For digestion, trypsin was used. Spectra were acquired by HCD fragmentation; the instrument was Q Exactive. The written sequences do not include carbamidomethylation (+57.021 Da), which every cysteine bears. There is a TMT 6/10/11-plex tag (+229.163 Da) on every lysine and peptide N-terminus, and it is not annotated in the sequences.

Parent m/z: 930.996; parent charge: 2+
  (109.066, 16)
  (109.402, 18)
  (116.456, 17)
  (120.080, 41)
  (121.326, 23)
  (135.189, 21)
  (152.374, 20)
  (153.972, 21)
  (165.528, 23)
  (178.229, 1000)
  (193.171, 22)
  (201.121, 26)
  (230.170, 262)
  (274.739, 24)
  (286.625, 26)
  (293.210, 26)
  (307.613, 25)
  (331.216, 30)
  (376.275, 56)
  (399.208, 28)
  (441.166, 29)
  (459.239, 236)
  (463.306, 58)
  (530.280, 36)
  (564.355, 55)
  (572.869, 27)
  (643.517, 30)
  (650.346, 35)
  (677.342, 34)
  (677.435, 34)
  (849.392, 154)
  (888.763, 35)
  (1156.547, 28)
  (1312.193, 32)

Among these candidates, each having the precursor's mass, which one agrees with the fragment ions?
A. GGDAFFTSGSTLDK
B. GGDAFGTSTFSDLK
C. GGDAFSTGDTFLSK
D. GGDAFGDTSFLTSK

Result: D, GGDAFGDTSFLTSK.

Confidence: 99%
Ion assignments: 120.08 [Imm-F]; 230.17 [whole tag]; 376.28 [y1+]; 459.24 [b3+]; 463.31 [y2+]; 530.28 [b4+]; 564.36 [y3+]; 677.34 [b5+]; 677.44 [y4+]; 849.39 [b7+]